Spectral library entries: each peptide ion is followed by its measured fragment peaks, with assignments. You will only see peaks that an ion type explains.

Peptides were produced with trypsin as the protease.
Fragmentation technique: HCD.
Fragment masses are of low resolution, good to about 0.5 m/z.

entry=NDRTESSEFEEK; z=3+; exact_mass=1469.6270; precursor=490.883
ProductMz | Relative | ion
129.08 | 52 | y1-18
147.24 | 75 | y1
276.18 | 33 | y2
405.28 | 38 | y3
428.37 | 24 | y7(2+)
487.36 | 26 | b4
552.39 | 100 | y4
553.44 | 36 | y4 M+1
616.36 | 46 | b5
681.38 | 44 | y5
682.40 | 25 | y5 M+1
768.39 | 44 | y6
769.36 | 23 | y6 M+1
790.54 | 45 | b7
855.43 | 37 | y7
//
Conf.: 0.99

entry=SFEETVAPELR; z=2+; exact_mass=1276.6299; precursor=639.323
ProductMz | Relative | ion
120.18 | 28 | F immonium
175.26 | 30 | y1
207.18 | 100 | a2
235.16 | 43 | b2
514.34 | 55 | y4
585.46 | 55 | y5
586.36 | 23 | y5 M+1
684.48 | 27 | y6
785.50 | 31 | y7
914.64 | 39 | y8
1043.66 | 51 | y9
//
Conf.: 0.99

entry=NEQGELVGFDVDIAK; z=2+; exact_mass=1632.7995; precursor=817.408
ProductMz | Relative | ion
147.16 | 31 | y1
201.21 | 29 | y2-17
244.17 | 100 | b2
331.31 | 41 | y3
372.30 | 35 | b3
545.33 | 39 | y5
558.45 | 28 | b5
864.61 | 70 | y8
1076.78 | 64 | y10
1262.70 | 46 | y12
//
Conf.: 0.99